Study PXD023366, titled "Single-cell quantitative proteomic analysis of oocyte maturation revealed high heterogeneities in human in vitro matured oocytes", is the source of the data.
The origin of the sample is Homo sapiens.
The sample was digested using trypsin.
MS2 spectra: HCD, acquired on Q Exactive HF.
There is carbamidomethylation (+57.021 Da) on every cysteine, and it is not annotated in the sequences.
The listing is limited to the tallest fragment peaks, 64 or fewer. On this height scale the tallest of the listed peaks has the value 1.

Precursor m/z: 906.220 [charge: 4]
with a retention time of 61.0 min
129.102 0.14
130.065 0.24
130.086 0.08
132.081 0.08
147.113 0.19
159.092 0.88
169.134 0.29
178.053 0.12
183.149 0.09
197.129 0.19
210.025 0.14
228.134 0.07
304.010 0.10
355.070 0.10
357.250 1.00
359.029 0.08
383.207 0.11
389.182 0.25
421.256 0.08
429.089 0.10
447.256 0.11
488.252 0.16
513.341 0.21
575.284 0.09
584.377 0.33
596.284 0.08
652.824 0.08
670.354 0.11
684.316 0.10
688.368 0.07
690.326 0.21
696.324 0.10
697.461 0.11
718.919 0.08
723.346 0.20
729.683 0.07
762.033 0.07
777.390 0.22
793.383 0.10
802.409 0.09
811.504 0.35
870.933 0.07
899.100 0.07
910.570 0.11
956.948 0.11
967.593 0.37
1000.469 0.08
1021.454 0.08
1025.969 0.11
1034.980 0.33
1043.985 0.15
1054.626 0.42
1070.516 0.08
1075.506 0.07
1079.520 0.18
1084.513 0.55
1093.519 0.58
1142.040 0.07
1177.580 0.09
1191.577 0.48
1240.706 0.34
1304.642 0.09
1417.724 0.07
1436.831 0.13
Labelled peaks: 147.113: y1, 357.250: y3, 513.341: y5, 584.377: y6, 697.461: y7, 811.504: y8, 910.570: y9, 967.593: y10, 1054.626: y11, 1240.706: y12, 1436.831: y14, 718.919: y14(2+), 421.256: b4, 1021.454: b9, 596.284: b11(2+), 1304.642: b12, 652.824: b12(2+), 1417.724: b13, 870.933: b16(2+), 956.948: b18(2+), 1000.469: b19(2+), 1043.985: b20(2+), 696.324: b20(3+), 1093.519: b21(2+), 1142.040: b22(2+), 129.102: y1-H2O, 130.086: y1-NH3, 1034.980: b20-H2O(2+), 1084.513: b21-H2O(2+), 169.134: int VP-CO, 197.129: int VP, 228.134: int NI, 383.207: int PVW, 159.092: imm W
Sequence: LGIHSESCHGLILGEHGDSSVPVWSGVNIAGVPLK (secure)
PTMs: only the fixed ones
Explained intensity: 67%
Source protein: L-lactate dehydrogenase A-like 6A (LDHAL6A, Q6ZMR3)
Observed mass: 3620.851 Da
Residues the ladder does not order: L1-H4, S5-H9, G10-L11, G14-H16, G17-D18, G31-V32, P33-L34